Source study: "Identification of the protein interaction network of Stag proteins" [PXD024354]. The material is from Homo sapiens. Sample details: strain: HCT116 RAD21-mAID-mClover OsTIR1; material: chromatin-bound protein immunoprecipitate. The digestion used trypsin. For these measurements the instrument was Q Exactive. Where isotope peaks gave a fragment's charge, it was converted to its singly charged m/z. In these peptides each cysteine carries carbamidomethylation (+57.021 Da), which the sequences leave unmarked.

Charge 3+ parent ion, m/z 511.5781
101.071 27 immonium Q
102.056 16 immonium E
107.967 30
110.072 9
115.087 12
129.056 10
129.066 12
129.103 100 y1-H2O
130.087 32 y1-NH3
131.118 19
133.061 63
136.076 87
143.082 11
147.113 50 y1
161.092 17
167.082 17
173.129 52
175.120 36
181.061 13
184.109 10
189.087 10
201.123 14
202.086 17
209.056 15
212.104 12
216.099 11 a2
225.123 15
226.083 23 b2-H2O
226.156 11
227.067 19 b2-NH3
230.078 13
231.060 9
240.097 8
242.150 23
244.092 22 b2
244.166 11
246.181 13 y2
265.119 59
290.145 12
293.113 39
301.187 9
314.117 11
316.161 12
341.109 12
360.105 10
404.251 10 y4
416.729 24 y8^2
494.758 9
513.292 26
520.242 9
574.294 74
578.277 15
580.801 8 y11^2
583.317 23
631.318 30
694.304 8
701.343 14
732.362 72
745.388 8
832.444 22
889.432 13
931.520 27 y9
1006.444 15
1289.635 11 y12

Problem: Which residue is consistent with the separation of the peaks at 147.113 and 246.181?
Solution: The step is 99.068; valine (V) has residue mass 99.068 and matches it.

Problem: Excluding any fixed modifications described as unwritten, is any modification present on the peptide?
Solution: No modifications to list.

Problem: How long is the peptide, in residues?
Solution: Residues: 14.

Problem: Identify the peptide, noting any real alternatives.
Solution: DQENDVGDKQSAVK (prob. 99%)